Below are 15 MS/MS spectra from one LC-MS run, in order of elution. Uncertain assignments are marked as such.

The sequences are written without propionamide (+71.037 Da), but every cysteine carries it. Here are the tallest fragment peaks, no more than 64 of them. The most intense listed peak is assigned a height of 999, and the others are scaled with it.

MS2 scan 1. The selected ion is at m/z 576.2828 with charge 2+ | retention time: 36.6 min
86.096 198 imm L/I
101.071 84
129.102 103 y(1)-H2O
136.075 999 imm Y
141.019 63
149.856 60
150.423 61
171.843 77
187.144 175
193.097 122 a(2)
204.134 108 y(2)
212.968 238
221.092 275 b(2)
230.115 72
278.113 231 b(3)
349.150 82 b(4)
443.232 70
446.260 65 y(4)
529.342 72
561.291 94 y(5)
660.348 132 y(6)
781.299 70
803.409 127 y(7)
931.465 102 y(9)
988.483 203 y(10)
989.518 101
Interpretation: YGGAE[+14.0157]VDELGK (confidence 0.90)
Molecular formula: C50H78N12O19 | Calculated mass: 1150.5506 Da | Measured neutral mass: 1150.551 Da | Residues whose order the peaks leave open: E8-L9, G10-K11

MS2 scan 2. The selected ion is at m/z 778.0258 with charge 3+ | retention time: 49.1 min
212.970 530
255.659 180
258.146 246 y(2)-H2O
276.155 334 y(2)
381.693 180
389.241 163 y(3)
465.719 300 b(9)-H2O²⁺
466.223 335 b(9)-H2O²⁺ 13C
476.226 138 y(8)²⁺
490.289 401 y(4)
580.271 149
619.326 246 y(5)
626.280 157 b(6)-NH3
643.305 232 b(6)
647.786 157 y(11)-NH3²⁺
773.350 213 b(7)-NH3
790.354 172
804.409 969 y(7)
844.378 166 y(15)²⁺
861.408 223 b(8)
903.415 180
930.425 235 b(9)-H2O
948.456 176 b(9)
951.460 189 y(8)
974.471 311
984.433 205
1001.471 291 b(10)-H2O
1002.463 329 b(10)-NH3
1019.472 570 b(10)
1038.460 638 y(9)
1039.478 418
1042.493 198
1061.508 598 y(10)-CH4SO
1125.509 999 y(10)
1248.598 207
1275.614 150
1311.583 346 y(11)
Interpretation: QDKAEAFASAWSSM[+15.9949]GQETIEK with an M+2 precursor (confidence 0.99)
Molecular formula: C99H152N26O37S | Calculated mass: 2329.0532 Da | Measured neutral mass: 2331.056 Da (M+2 peak) | Residues whose order the peaks leave open: Q1-A6, F7-A8, G15-Q16, E20-K21

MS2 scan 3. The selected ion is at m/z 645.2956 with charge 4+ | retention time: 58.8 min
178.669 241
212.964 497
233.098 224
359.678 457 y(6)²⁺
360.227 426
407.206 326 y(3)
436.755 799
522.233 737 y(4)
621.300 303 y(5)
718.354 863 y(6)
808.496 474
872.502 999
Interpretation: EMAPHM[+15.9949]AEWDQKELFPVDTMR with an M+1 precursor (confidence 0.30); or EM[+15.9949]APHMAEWDQKELFPVDTMR with an M+1 precursor (confidence 0.20); or EMAPHMAEW[+15.9949]DQKELFPVDTMR with an M+1 precursor (confidence 0.05)
The site of the modification is ambiguous.
Measured neutral mass: 2577.153 Da (M+1 peak)

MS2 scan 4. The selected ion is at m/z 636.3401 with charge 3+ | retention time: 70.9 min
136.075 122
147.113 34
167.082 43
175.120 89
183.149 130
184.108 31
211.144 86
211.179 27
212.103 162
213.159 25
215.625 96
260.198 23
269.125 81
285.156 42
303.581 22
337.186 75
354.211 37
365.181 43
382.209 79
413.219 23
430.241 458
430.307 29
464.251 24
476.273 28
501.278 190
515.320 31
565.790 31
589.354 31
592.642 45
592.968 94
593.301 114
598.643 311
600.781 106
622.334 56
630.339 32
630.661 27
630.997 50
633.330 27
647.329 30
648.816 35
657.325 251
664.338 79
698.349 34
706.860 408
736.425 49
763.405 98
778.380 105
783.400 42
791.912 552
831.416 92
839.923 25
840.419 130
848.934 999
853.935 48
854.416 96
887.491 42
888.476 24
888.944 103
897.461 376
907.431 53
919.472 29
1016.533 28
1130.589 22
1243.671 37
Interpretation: unknown
Measured neutral mass: 1905.998 Da

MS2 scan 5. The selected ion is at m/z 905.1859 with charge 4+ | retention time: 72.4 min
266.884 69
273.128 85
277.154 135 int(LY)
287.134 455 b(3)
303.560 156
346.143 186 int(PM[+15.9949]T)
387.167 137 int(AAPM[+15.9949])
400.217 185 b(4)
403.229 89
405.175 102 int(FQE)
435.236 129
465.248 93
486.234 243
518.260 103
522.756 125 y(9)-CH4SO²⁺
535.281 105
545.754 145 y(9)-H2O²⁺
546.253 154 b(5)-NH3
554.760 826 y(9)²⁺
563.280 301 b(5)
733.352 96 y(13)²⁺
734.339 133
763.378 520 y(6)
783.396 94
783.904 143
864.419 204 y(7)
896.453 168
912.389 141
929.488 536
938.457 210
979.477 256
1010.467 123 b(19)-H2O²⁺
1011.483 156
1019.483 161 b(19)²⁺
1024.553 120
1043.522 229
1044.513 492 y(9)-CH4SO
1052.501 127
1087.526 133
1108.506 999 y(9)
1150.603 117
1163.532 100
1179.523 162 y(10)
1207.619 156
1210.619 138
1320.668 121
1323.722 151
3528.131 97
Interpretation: TGQLYPFSLSSDPHSATFTLTNAAPM[+15.9949]TPSFQER with an M+2 precursor (confidence 0.85)
Molecular formula: C160H239N41O53S | Calculated mass: 3614.6988 Da | Measured neutral mass: 3616.714 Da (M+2 peak) | Residues whose order the peaks leave open: T1-Q3, P6-T19, T21-A23, P25-M26, P28-R33

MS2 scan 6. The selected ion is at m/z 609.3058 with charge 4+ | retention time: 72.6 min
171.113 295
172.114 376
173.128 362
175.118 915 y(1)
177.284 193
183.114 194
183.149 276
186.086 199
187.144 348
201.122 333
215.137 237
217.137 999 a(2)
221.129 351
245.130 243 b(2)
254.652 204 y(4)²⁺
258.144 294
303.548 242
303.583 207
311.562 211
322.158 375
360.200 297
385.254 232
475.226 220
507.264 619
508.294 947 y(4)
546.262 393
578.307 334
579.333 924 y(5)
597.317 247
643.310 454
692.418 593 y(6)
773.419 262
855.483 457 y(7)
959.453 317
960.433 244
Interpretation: MLDEMKDNLLLDM[+15.9949]YLAPHVR with an M+1 precursor (confidence 0.60); or MLDEM[+15.9949]KDNLLLDMYLAPHVR with an M+1 precursor (confidence 0.30)
The site of the modification is ambiguous.
Measured neutral mass: 2433.194 Da (M+1 peak)

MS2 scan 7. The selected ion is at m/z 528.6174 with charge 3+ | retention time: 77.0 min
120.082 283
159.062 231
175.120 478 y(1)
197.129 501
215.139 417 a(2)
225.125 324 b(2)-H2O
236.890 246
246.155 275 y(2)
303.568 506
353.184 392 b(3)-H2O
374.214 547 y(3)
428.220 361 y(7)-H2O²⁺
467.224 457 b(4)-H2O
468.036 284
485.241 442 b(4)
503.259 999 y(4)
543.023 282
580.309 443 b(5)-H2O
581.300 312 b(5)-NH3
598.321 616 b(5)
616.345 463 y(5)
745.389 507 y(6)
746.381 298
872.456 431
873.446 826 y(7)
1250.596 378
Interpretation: ELQNLIQELQ[+0.9840]QAR (confidence 0.95)
Molecular formula: C67H114N20O24 | Calculated mass: 1582.8315 Da | Measured neutral mass: 1582.830 Da | Residues whose order the peaks leave open: E1-N4

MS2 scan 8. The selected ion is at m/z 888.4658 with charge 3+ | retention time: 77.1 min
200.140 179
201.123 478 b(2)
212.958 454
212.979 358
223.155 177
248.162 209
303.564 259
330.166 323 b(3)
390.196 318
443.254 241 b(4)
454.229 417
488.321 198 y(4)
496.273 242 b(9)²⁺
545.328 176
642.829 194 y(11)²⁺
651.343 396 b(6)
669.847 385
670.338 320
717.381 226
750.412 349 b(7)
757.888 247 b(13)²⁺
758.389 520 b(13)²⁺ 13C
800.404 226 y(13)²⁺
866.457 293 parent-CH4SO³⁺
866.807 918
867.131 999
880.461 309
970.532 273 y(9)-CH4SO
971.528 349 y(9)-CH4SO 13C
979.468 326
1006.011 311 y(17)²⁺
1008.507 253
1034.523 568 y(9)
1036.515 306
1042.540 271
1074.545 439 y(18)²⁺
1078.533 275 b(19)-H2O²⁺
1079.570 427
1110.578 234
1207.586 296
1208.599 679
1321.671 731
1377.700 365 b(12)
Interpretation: TVELAHVQLAWEHIQEM[+15.9949]AATVLR with an M+2 precursor (confidence 0.99)
Molecular formula: C118H189N33O35S | Calculated mass: 2660.3745 Da | Measured neutral mass: 2662.376 Da (M+2 peak) | Residues whose order the peaks leave open: T1-V2, Q8-L9, W11-E12, Q15-A19, T20-R23

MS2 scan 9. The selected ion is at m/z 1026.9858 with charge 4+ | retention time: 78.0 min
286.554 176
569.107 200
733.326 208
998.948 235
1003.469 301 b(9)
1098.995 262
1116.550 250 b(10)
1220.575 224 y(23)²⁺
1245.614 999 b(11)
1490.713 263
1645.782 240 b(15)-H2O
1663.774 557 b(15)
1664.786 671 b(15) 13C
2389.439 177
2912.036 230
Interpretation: ADEAFEALRIEPFSSPPELPDVM[+15.9949]KPQDSGSSANEQAVQ with an M+2 precursor (confidence 0.50)
Measured neutral mass: 4103.914 Da (M+2 peak)

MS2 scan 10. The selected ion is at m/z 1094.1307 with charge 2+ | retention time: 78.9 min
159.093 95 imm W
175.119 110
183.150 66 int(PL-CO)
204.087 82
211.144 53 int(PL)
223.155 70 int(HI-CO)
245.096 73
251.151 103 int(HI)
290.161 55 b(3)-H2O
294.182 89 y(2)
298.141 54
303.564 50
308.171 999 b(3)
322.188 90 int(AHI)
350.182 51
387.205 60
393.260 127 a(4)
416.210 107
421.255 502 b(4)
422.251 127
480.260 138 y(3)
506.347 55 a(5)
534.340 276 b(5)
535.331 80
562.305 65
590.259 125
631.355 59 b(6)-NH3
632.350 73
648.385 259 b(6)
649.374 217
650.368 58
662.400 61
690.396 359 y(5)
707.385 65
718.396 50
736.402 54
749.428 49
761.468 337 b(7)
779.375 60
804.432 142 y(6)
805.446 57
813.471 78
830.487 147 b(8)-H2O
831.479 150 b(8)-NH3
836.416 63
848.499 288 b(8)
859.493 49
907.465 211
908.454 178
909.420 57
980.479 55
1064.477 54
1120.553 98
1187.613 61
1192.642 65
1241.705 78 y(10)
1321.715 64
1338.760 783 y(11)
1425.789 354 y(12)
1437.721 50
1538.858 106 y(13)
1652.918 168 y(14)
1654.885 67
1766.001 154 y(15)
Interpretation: VAHILNLSPPLNLNPLWFK with an M+1 precursor (confidence 0.99)
Molecular formula: C106H164N26O24 | Calculated mass: 2185.2412 Da | Measured neutral mass: 2186.247 Da (M+1 peak) | Residues whose order the peaks leave open: V1-H3, P10-L13, P15-L16, F18-K19

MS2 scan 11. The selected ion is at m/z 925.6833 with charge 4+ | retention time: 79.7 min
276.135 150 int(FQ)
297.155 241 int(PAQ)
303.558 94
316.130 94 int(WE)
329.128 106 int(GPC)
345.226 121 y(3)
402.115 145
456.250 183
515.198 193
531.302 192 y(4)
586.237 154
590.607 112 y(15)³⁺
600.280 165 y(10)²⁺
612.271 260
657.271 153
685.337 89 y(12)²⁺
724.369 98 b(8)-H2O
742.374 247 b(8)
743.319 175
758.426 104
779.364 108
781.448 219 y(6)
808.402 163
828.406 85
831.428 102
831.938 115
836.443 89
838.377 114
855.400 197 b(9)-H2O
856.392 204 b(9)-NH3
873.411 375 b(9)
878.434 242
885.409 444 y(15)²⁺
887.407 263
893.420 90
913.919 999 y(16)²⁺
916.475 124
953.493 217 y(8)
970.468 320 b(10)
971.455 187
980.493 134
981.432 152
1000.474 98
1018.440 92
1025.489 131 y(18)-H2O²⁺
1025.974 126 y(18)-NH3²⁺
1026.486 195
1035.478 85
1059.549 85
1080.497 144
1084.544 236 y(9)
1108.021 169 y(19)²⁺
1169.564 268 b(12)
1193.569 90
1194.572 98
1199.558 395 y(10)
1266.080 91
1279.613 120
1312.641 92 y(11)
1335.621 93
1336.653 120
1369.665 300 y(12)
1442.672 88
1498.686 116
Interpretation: IGGTNAEVMPAQWEFQIGPCEGIDMGDHLWVAR with an M+1 precursor (confidence 0.90)
Molecular formula: C163H244N44O49S3 | Calculated mass: 3697.7116 Da | Measured neutral mass: 3698.704 Da (M+1 peak) | Residues whose order the peaks leave open: I1-V8, A11-Q12, W13-E14, F15-I17, P19-E21, G26-D27, H28-L29, V31-R33

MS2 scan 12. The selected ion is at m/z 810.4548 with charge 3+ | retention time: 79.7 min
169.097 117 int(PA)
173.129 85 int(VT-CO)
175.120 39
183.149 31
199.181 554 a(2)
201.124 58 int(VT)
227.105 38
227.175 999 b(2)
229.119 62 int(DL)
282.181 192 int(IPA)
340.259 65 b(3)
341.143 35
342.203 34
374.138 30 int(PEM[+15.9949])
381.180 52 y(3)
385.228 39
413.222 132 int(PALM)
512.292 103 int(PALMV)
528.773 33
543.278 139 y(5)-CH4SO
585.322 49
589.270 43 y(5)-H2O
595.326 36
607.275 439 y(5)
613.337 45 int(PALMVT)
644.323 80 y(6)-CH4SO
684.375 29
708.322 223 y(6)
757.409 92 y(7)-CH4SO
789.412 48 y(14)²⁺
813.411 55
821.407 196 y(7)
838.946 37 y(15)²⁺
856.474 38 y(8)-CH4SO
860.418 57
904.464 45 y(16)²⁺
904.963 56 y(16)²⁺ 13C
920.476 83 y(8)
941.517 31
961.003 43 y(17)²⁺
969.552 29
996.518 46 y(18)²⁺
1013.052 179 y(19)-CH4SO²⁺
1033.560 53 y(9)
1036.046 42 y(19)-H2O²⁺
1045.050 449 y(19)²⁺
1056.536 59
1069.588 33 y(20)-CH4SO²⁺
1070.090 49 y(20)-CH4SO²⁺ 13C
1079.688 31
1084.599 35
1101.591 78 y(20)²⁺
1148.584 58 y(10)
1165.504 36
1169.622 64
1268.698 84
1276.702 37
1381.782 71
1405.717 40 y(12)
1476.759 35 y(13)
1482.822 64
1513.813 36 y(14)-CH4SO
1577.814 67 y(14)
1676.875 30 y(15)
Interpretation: ILIPALMVTAEKDLVLTPEM[+15.9949]SK with an M+1 precursor (confidence 0.99)
Molecular formula: C109H190N24O33S2 | Calculated mass: 2427.3369 Da | Measured neutral mass: 2428.343 Da (M+1 peak) | Residues whose order the peaks leave open: E11-K12, P18-E19, M20-K22

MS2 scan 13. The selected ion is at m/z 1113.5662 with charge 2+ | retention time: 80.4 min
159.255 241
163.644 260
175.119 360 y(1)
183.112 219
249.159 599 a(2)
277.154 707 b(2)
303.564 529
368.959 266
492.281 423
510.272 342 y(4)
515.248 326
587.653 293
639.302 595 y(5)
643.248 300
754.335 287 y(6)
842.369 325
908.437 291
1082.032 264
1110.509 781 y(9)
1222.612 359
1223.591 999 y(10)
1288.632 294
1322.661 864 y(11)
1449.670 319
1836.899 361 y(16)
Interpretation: IYLTADNLVLN[+0.9840]LQDESFTR (confidence 0.50); or IYLTADNLVLNLQ[+0.9840]DESFTR (confidence 0.45)
The site of the modification is ambiguous.
Measured neutral mass: 2225.118 Da

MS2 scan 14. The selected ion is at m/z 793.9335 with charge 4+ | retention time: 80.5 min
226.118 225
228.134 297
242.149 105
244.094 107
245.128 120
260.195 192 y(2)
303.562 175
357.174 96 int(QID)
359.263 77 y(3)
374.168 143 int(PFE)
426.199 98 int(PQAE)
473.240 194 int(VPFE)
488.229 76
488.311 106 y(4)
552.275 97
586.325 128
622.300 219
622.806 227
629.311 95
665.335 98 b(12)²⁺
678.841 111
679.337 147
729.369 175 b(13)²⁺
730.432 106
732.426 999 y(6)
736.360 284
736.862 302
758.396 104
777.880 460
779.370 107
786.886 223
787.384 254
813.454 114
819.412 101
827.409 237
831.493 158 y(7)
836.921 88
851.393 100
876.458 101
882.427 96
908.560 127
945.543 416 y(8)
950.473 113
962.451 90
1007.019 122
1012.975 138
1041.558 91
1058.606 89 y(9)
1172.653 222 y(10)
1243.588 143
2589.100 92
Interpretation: TLPQAEALDRAYQIDTVINLNVPFEVIK with an M+2 precursor (confidence 0.90)
Molecular formula: C144H232N36O44 | Calculated mass: 3169.7023 Da | Measured neutral mass: 3171.705 Da (M+2 peak) | Residues whose order the peaks leave open: T1-Y12, I14-I18, P23-F24, I27-K28

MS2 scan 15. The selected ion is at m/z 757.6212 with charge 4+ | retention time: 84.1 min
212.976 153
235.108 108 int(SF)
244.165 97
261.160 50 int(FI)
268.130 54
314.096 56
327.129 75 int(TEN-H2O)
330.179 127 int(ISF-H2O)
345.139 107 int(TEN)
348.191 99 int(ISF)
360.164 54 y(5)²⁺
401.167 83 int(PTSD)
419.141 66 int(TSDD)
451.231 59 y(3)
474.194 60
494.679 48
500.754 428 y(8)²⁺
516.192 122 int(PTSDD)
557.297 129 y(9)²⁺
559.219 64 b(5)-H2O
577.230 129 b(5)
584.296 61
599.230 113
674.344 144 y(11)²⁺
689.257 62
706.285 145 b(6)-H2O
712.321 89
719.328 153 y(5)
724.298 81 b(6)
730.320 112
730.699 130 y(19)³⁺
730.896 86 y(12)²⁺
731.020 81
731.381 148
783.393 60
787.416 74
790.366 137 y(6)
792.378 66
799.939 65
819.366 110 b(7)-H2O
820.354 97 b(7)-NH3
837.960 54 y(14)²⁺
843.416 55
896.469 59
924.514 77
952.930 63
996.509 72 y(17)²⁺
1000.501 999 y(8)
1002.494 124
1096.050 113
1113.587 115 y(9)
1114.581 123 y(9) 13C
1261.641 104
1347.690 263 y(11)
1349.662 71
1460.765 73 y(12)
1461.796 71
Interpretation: MTENTFIPTSDDTLISFLPLAHMFER with an M+1 precursor (confidence 0.99)
Molecular formula: C136H208N32O42S2 | Calculated mass: 3025.4565 Da | Measured neutral mass: 3026.456 Da (M+1 peak) | Residues whose order the peaks leave open: M1-T5, P8-T9, S10-D12, T13-L14, S16-F17, P19-L20, H22-M23, F24-R26

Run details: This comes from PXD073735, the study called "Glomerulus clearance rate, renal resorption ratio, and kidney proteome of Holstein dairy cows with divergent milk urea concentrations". The sample analysed here came from Bos taurus. The sample: strain: German Holstein; material: kidney cortex and medulla; medium: total mixed ration, 15% crude protein. The proteins underwent trypsin digestion. The instrument used was Q Exactive HF.